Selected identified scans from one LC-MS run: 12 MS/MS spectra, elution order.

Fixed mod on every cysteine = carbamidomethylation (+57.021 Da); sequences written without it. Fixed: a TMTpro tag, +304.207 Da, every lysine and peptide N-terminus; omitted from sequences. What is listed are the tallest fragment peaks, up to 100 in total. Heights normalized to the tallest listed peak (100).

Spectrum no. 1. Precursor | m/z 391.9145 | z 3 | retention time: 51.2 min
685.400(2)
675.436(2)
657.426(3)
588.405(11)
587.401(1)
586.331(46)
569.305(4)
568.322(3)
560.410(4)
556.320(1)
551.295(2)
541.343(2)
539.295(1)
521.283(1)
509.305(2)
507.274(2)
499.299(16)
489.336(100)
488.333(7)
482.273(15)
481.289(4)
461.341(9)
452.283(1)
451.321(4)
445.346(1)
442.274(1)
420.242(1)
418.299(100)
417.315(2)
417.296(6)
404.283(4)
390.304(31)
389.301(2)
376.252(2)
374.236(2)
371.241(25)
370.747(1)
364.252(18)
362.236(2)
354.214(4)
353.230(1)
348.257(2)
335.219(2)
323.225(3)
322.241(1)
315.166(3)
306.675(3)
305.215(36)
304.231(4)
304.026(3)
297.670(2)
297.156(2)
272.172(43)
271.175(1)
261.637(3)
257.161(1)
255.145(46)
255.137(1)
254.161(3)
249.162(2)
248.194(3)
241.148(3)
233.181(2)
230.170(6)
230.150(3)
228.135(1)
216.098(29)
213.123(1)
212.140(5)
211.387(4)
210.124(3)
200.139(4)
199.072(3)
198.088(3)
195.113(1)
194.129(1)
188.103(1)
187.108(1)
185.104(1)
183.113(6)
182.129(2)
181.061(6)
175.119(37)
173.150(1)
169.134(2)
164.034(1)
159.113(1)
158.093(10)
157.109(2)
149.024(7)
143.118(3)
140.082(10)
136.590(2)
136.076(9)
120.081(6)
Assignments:
136.590,y2²⁺
157.109,y1-H2O
158.093,y1-NH3
159.113,internal-VS-CO
175.119,y1
187.108,internal-VS
188.103,internal-SQ-CO
198.088,internal-SQ-H2O
200.139,internal-QV-CO
216.098,internal-SQ
228.135,internal-QV
254.161,y2-H2O
255.145,y2-NH3
272.172,y2
297.156,internal-VSQ-H2O
305.215,intact tag
315.166,internal-VSQ
353.230,y3-H2O
354.214,y3-NH3
371.241,y3
390.304,a1
418.299,b1
461.341,a2
481.289,y4-H2O
482.273,y4-NH3
489.336,b2
499.299,y4
560.410,a3
568.322,y5-H2O
569.305,y5-NH3
586.331,y5
588.405,b3
657.426,b4-H2O
675.436,b4
685.400,y6
Peptide: LAVSQVPR
Confidence: 0.99
Theoretical neutral mass: 1172.7202 Da
Share of listed intensity explained: 76%
Bonds covered: 7 of 7
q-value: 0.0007

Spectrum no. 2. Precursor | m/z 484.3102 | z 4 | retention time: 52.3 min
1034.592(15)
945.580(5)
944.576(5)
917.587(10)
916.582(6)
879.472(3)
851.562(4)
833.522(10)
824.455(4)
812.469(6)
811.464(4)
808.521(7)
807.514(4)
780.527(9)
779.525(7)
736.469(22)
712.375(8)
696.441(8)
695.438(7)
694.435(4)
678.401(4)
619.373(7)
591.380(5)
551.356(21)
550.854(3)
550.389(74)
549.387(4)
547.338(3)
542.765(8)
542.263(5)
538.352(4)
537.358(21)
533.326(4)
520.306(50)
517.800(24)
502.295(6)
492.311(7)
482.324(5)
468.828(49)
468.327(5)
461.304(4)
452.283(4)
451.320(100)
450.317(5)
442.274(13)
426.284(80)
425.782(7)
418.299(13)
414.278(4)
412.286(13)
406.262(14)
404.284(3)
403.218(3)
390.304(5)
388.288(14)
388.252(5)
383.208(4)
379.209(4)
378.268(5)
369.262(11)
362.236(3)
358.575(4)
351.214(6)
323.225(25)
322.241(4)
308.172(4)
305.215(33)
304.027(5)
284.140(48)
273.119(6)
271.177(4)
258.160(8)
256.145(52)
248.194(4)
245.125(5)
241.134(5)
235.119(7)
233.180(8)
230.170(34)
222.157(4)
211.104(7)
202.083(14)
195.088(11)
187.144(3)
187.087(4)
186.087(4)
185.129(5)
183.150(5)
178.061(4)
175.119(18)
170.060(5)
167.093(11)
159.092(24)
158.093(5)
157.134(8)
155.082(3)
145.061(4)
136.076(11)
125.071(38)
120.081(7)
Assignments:
159.092,Imm-W
305.215,intact tag
369.262,b1²⁺
383.208,internal-PWV
426.284,b2²⁺
451.320,y1
550.389,y2
551.356,b4²⁺
736.469,y3
833.522,y4
851.562,b2
Peptide: KNIHPWVK
Confidence: 0.99
Theoretical neutral mass: 1933.2083 Da
Share of listed intensity explained: 31%
Bonds covered: 6 of 7
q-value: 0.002

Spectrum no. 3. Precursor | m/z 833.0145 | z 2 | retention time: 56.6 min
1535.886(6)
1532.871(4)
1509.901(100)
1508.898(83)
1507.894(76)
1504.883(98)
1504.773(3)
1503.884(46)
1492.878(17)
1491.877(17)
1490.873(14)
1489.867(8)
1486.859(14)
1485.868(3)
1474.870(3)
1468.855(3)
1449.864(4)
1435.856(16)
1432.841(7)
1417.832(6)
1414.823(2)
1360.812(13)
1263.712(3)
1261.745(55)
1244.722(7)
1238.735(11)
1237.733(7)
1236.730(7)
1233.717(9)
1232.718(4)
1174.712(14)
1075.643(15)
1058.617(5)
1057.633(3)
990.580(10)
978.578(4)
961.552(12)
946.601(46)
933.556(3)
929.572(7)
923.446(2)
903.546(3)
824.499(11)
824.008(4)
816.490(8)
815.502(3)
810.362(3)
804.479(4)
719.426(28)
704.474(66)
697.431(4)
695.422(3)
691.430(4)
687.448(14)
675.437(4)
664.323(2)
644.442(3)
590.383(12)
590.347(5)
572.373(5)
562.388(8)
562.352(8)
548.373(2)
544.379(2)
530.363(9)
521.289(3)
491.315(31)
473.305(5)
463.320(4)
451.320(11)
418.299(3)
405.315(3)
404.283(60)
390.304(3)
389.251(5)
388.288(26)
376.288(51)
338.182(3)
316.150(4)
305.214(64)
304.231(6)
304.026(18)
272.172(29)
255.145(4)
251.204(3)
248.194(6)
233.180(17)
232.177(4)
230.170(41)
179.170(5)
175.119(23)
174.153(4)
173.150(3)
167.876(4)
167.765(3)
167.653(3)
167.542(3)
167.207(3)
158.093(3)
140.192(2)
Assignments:
158.093,y1-NH3
175.119,y1
255.145,y2-NH3
272.172,y2
305.214,intact tag
316.150,internal-SVE
376.288,a1
404.283,b1
463.320,a2
473.305,b2-H2O
491.315,b2
562.388,a3
572.373,b3-H2O
590.383,b3
675.437,internal-IEK
687.448,y3-NH3
691.430,a4
697.431,b7²⁺
704.474,y3
719.426,b4
804.479,internal-EIEK
815.502,y4-H2O
816.490,y4-NH3
824.008,precursor-H2O²⁺
824.499,precursor-NH3²⁺
929.572,y5-NH3
933.556,a6
946.601,y5
961.552,b6
1057.633,y6-H2O
1058.617,y6-NH3
1075.643,y6
1174.712,y7
1244.722,y8-NH3
1261.745,y8
Peptide: VSVEIEKPR
Confidence: 0.99
Theoretical neutral mass: 1664.0118 Da
Share of listed intensity explained: 43%
Bonds covered: 7 of 8
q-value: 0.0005

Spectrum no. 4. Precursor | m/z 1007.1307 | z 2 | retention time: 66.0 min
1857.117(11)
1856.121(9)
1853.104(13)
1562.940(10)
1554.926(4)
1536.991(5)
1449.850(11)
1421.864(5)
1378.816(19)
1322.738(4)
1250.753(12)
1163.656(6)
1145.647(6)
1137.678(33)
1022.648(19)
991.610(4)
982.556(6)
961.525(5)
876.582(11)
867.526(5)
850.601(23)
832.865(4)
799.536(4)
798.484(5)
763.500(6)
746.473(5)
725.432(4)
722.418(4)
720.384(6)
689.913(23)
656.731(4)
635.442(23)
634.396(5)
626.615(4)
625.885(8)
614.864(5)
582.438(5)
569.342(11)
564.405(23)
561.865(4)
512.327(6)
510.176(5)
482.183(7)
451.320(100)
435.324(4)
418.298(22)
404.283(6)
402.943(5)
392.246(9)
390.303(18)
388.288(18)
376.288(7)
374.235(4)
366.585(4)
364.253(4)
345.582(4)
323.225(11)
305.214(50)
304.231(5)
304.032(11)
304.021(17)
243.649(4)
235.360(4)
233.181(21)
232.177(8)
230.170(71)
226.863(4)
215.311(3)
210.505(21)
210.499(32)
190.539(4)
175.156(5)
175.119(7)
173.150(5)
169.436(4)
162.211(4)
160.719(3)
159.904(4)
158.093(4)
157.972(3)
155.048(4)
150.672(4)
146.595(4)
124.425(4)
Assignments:
305.214,intact tag
390.303,a1
418.298,b1
451.320,y1
564.405,y2
569.342,b5²⁺
625.885,b6²⁺
635.442,y3
689.913,b7²⁺
720.384,internal-KGDD
725.432,b8²⁺
746.473,y4-NH3
763.500,y4
798.484,y9²⁺
850.601,b2
876.582,y5
991.610,y6
1022.648,b4
1137.678,b5
1145.647,y8-H2O
1163.656,y8
1250.753,b6
1378.816,b7
1421.864,a8
1449.850,b8
1562.940,b9
Peptide: LKGDDLQAIK
Confidence: 0.99
Theoretical neutral mass: 2012.2452 Da
Share of listed intensity explained: 50%
Bonds covered: 8 of 9
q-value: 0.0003

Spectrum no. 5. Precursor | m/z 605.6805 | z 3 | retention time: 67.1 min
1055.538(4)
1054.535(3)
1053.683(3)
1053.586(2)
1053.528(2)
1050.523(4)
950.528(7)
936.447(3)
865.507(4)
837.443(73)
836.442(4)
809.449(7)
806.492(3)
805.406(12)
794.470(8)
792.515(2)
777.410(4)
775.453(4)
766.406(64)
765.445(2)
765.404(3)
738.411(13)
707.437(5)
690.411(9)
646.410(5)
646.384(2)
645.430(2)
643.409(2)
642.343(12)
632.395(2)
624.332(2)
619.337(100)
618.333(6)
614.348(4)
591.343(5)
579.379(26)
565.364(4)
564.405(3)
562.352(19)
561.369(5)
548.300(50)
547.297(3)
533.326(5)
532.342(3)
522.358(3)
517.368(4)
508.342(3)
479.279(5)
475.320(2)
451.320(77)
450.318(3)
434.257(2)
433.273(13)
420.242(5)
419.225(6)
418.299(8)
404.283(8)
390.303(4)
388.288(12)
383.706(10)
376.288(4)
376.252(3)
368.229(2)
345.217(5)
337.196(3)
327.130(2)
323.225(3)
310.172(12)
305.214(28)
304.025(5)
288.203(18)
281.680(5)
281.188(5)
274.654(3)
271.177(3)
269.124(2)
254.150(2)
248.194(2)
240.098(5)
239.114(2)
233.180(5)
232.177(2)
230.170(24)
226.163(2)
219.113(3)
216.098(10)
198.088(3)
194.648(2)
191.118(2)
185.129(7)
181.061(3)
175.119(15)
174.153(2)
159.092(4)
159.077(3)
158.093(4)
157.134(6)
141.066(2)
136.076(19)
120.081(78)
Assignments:
120.081,Imm-F
141.066,internal-AS-H2O
157.134,internal-AL-CO
159.077,internal-AS
185.129,internal-AL
191.118,internal-AF-CO
198.088,internal-SQ-H2O
216.098,internal-SQ
219.113,internal-AF
226.163,y1²⁺
281.680,y2-NH3²⁺
305.214,intact tag
433.273,b1
451.320,y1
548.300,b2
561.369,y2-H2O
562.352,y2-NH3
579.379,y2
591.343,a3
619.337,b3
690.411,y3-NH3
707.437,y3
738.411,a4
766.406,b4
794.470,y4
809.449,a5
837.443,b5
865.507,y5
950.528,b6
Peptide: QDAFALASQQK
Confidence: 0.99
Theoretical neutral mass: 1814.0183 Da
Share of listed intensity explained: 64%
Bonds covered: 10 of 10
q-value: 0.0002

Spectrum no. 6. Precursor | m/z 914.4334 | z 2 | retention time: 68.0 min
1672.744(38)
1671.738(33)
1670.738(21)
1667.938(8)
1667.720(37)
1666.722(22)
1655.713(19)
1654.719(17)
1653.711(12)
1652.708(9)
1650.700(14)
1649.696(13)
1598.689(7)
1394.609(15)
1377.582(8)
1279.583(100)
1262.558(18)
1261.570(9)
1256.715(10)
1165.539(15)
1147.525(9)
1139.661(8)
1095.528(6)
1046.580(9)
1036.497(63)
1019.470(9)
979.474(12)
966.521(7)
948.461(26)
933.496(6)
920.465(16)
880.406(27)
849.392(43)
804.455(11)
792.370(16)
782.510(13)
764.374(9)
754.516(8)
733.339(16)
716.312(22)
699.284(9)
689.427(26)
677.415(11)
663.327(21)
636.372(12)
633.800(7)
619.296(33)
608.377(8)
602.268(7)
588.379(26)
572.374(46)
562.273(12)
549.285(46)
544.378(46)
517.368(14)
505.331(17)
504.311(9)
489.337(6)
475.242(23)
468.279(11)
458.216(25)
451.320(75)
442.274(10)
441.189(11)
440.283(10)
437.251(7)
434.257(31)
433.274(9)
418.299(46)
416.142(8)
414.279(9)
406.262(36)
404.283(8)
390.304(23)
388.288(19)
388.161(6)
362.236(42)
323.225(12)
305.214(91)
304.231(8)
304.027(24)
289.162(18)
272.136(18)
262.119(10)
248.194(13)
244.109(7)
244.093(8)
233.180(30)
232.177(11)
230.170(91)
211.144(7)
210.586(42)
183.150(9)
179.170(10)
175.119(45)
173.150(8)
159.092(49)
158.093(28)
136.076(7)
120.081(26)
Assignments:
120.081,Imm-F
158.093,y1-NH3
159.092,Imm-W
175.119,y1
272.136,y3-NH3
289.162,y3
305.214,intact tag
388.161,internal-GSWG
406.262,a1
416.142,internal-DNEG
434.257,b1
458.216,y4-NH3
475.242,y4
549.285,b2
562.273,y5
602.268,y6-NH3
619.296,y6
663.327,b3
716.312,y7-NH3
733.339,y7
764.374,a4
792.370,b4
849.392,b5
880.406,y8
920.465,a6
948.461,b6
979.474,y9
1019.470,y10-NH3
1036.497,y10
1095.528,b7
1147.525,y11-H2O
1165.539,y11
1261.570,y12-H2O
1262.558,y12-NH3
1279.583,y12
1377.582,y13-NH3
1394.609,y13
Peptide: EDNEGVFNGSWGGR
Confidence: 0.99
Theoretical neutral mass: 1826.8508 Da
Share of listed intensity explained: 46%
Bonds covered: 12 of 13
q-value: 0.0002
Further peaks fit a co-eluting peptide: GPLPIIEDTHK, charge 2, m/z 914.55; its peaks: y1 451.320, b3 572.374, y2 588.379, y3 689.427, b5 782.510, y4 804.455, y5 933.496, y6 1046.580, b8 1139.661, y8 1256.715

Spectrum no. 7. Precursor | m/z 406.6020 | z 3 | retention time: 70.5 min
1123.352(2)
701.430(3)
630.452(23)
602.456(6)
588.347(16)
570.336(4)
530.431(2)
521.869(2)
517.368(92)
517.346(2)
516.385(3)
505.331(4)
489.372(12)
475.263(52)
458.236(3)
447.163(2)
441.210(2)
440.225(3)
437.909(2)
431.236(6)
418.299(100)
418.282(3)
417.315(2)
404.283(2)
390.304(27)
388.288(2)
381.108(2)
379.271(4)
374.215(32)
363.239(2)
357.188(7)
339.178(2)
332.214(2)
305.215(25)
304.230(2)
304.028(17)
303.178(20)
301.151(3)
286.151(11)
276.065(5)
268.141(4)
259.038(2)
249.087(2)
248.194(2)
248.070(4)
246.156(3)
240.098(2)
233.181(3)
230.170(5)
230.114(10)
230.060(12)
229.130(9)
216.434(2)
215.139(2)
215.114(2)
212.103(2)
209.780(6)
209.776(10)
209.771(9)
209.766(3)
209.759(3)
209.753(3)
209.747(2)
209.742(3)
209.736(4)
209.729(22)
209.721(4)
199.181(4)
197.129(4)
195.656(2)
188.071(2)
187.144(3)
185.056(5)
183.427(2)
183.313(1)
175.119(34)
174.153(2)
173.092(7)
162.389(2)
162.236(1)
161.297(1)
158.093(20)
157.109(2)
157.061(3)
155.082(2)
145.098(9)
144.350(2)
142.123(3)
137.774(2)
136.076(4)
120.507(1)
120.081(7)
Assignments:
145.098,internal-TA-CO
155.082,internal-TA-H2O
157.109,y1-H2O
158.093,y1-NH3
173.092,internal-TA
175.119,y1
187.144,internal-IT-CO
197.129,internal-IT-H2O
212.103,internal-TAG-H2O
215.139,internal-IT
229.130,y2-NH3
230.114,internal-TAG
246.156,y2
286.151,y3-NH3
301.151,internal-TAGA
303.178,y3
305.215,intact tag
357.188,y4-NH3
374.215,y4
390.304,a1
418.299,b1
458.236,y5-NH3
475.263,y5
489.372,a2
517.368,b2
570.336,y6-H2O
588.347,y6
602.456,a3
630.452,b3
701.430,y7
Peptide: LVIITAGAR
Confidence: 0.99
Theoretical neutral mass: 1216.7828 Da
Share of listed intensity explained: 71%
Bonds covered: 8 of 8
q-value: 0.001

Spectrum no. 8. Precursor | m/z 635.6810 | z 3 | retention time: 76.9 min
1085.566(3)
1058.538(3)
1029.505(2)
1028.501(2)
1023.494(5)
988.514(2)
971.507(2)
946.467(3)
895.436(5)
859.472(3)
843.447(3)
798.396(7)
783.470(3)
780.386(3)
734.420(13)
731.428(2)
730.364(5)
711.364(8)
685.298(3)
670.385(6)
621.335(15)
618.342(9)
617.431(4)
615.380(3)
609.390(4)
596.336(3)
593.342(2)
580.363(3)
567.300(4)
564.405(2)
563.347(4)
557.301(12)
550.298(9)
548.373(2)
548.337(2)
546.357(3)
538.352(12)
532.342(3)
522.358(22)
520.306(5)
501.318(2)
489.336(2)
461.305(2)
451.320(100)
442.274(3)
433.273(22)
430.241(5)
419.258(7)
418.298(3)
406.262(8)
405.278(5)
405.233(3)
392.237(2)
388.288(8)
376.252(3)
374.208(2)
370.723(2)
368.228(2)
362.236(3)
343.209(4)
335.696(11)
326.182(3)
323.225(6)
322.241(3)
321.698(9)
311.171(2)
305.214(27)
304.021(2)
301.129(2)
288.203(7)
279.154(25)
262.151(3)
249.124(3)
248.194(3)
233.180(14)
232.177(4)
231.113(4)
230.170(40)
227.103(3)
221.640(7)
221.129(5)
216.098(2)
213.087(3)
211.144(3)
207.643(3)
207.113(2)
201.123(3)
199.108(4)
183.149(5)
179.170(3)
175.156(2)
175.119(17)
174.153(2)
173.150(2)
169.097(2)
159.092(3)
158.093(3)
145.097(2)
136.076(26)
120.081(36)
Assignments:
136.076,Imm-Y
158.093,y1-NH3
175.119,y1
221.640,b1²⁺
262.151,y2
279.154,b2²⁺
305.214,intact tag
335.696,b3²⁺
374.208,internal-PLY
392.237,b4²⁺
442.274,b1
557.301,b2
670.385,b3
685.298,y5
783.470,b4
895.436,y7
1023.494,y9
Peptide: HDLLVGAPLYMESR
Confidence: 0.90
Theoretical neutral mass: 1904.0151 Da
Share of listed intensity explained: 23%
Bonds covered: 9 of 13
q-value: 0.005
Further peaks fit a co-eluting peptide: NMALLSQLYHSPAR, charge 3, m/z 635.68; its peaks: y3 343.209, y4 430.241, b2 550.298, y5 567.300, b3 621.335, y6 730.364, b4 734.420, y7 843.447, y8 971.507, y9 1058.538

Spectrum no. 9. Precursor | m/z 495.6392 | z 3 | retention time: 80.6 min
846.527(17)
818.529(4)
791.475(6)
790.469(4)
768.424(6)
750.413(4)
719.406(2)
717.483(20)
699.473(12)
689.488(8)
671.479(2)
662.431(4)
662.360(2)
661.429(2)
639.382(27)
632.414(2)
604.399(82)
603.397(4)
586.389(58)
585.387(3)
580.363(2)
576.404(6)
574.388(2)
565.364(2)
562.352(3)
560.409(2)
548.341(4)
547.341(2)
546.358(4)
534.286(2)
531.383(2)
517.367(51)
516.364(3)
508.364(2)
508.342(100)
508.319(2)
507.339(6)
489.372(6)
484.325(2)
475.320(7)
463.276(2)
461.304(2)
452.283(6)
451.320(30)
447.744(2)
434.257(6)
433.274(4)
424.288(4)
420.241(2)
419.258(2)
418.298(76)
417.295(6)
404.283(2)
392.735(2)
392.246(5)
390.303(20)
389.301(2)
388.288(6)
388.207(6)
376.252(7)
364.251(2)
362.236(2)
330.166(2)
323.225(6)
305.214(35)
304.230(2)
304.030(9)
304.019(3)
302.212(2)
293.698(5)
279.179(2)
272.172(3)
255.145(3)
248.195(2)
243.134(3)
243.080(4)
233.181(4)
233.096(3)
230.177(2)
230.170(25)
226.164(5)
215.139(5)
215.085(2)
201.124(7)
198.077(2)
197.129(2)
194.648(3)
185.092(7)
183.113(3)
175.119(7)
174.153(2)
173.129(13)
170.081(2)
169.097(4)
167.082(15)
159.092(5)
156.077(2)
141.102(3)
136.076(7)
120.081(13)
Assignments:
173.129,internal-SL-CO
183.113,internal-SL-H2O
201.124,internal-SL
215.139,internal-LE-CO
226.164,y1²⁺
243.134,internal-LE
305.214,intact tag
330.166,internal-SLE
390.303,a1
418.298,b1
451.320,y1
489.372,a2
508.342,y2
517.367,b2
576.404,a3
586.389,b3-H2O
604.399,b3
639.382,y3
689.488,a4
699.473,b4-H2O
717.483,b4
750.413,y4-H2O
768.424,y4
818.529,a5
846.527,b5
Peptide: LVSLEMGK
Confidence: 0.99
Theoretical neutral mass: 1483.8929 Da
Share of listed intensity explained: 67%
Bonds covered: 7 of 7
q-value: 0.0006

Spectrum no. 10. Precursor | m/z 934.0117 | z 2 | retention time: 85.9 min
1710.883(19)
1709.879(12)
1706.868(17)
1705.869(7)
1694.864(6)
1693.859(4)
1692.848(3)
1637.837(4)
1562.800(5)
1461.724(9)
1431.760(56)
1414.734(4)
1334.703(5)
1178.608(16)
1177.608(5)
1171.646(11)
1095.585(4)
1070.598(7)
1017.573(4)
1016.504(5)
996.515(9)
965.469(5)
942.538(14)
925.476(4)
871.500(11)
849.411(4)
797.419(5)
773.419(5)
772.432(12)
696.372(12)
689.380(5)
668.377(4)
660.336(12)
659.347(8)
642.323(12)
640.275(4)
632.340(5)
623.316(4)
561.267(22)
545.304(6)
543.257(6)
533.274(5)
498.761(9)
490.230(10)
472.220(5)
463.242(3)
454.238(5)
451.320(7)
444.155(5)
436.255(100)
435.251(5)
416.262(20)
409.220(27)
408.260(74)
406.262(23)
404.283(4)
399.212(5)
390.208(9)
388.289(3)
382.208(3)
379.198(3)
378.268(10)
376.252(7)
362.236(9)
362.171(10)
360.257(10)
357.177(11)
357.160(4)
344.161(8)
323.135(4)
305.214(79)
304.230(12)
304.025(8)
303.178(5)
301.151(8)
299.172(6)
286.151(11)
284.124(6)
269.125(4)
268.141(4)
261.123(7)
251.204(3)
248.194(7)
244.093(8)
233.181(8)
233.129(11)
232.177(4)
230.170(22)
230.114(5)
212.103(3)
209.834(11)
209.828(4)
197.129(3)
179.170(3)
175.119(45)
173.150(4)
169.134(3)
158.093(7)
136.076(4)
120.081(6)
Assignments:
136.076,Imm-Y
158.093,y1-NH3
175.119,y1
212.103,internal-TQ-H2O
230.114,internal-TQ
233.129,internal-PY-CO
244.093,internal-NE
261.123,internal-PY
286.151,y2-NH3
299.172,internal-QAV
301.151,internal-TQA
303.178,y2
305.214,intact tag
344.161,internal-PYT-H2O
357.177,internal-INE
362.171,internal-PYT
408.260,a1
416.262,y3
436.255,b1
490.230,internal-PYTQ
545.304,y4
561.267,internal-PYTQA
642.323,y5-NH3
659.347,y5
660.336,internal-PYTQAV
668.377,a3
696.372,b3
772.432,y6
797.419,b4
871.500,y7
925.476,b5
942.538,y8
996.515,b6
1070.598,y9
1095.585,b7
1171.646,y10
1334.703,y11
1414.734,y12-NH3
1431.760,y12
Peptide: MPYTQAVINEIQR
Confidence: 0.99
Theoretical neutral mass: 1865.9994 Da
Share of listed intensity explained: 60%
Bonds covered: 12 of 12
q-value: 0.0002

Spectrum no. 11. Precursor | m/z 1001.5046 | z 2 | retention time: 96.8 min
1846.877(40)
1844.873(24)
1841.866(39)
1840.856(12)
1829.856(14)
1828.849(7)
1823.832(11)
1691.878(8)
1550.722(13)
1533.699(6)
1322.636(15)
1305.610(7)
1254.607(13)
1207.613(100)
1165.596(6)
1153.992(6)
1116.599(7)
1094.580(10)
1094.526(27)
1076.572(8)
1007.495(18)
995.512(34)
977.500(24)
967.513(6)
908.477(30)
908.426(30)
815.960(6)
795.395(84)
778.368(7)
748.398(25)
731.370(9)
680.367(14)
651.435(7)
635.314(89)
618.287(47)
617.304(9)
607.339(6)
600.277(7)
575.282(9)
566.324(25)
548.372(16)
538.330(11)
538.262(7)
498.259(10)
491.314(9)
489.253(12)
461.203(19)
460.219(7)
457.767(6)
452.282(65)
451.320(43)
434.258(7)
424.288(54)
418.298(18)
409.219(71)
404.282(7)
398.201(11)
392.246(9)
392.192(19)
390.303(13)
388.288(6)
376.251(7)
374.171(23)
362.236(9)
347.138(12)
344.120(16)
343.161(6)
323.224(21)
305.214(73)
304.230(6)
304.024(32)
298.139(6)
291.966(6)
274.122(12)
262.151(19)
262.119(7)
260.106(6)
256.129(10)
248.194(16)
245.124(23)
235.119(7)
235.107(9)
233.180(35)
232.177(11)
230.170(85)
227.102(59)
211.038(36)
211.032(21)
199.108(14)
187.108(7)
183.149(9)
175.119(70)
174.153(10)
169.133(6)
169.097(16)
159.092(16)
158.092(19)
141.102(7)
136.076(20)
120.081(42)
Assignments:
120.081,Imm-F
158.092,y1-NH3
169.097,internal-SV-H2O
175.119,y1
187.108,internal-SV
199.108,internal-PE-CO
227.102,internal-PE
235.107,internal-FS
245.124,y2-NH3
260.106,internal-VC
262.151,y2
274.122,internal-CL
305.214,intact tag
343.161,internal-NDL
344.120,internal-NND
347.138,internal-SVC
374.171,internal-PEF
392.192,y3-NH3
409.219,y3
424.288,a1
452.282,b1
460.219,internal-LSVC
461.203,internal-PEFS
538.262,y4
538.330,a2
566.324,b2
617.304,y5-H2O
618.287,y5-NH3
635.314,y5
680.367,b3
731.370,y6-NH3
748.398,y6
778.368,b4-NH3
795.395,b4
908.426,y7
908.477,b5
967.513,a6
977.500,b6-H2O
995.512,b6
1007.495,y8
1076.572,b7-H2O
1094.526,y9
1094.580,b7
1207.613,y10
1254.607,b8
1305.610,y11-NH3
1322.636,y11
1533.699,y13-NH3
1550.722,y13
Peptide: FNNDLSVCLPEFSR
Confidence: 0.99
Theoretical neutral mass: 2000.9951 Da
Share of listed intensity explained: 64%
Bonds covered: 13 of 13
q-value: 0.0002

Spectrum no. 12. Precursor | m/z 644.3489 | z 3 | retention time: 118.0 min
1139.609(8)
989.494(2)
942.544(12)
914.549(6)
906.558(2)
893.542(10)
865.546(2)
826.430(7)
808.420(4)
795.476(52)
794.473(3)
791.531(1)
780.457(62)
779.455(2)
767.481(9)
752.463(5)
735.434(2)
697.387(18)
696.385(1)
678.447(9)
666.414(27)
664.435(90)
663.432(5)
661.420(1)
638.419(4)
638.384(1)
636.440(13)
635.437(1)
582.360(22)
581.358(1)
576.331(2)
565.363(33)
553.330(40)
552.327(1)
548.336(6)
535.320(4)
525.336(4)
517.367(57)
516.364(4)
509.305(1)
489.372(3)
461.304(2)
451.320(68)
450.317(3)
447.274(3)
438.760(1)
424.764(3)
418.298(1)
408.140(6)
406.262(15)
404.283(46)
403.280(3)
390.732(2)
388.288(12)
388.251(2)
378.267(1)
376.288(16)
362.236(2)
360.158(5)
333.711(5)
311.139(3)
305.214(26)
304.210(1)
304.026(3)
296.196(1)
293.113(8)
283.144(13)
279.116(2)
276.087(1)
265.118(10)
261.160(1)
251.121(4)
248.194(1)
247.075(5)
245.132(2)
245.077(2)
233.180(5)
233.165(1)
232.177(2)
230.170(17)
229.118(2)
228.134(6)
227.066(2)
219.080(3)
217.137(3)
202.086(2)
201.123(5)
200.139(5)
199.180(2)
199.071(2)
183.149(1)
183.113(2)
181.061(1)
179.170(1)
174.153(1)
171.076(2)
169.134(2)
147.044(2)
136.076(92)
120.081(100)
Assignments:
120.081,Imm-F
136.076,Imm-Y
219.080,internal-DM-CO
227.066,internal-ED-H2O
233.165,internal-LF-CO
245.077,internal-ED
247.075,internal-DM
251.121,internal-FM-CO
261.160,internal-LF
265.118,internal-YE-CO
279.116,internal-FM
283.144,internal-FY-CO
293.113,internal-YE
305.214,intact tag
311.139,internal-FY
376.288,a1
404.283,b1
408.140,internal-YED
451.320,y1
489.372,a2
517.367,b2
582.360,y2
636.440,a3
664.435,b3
697.387,y3
767.481,a4
795.476,b4
808.420,y4-H2O
826.430,y4
914.549,a5
942.544,b5
989.494,y5
Peptide: VLFMFYEDMK
Confidence: 0.99
Theoretical neutral mass: 1930.0230 Da
Share of listed intensity explained: 65%
Bonds covered: 9 of 9
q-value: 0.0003
Further peaks fit a co-eluting peptide: TFLNLMDLLNK, charge 3, m/z 644.05; its peaks: b2 553.330, y2 565.363, b3 666.414, y3 678.447, b4 780.457, y4 791.531, b5 893.542, y5 906.558, b7 1139.609

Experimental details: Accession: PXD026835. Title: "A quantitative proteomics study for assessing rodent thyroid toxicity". The origin of the sample is Rattus norvegicus. Tissue lysed in RIPA buffer with inhibitors; SP3 digestion with trypsin; TMTpro 16-plex labelling; two fractions; nano-LC (UltiMate 3000, NanoMate ESI) on Q Exactive HF, top-15 data-dependent acquisition. The sample: strain: Wistar (RjHan:WI), male; material: liver; fraction: 1. The peptides come from proteins digested with trypsin. Mass spectrometer: Q Exactive HF. Fragmentation method: HCD.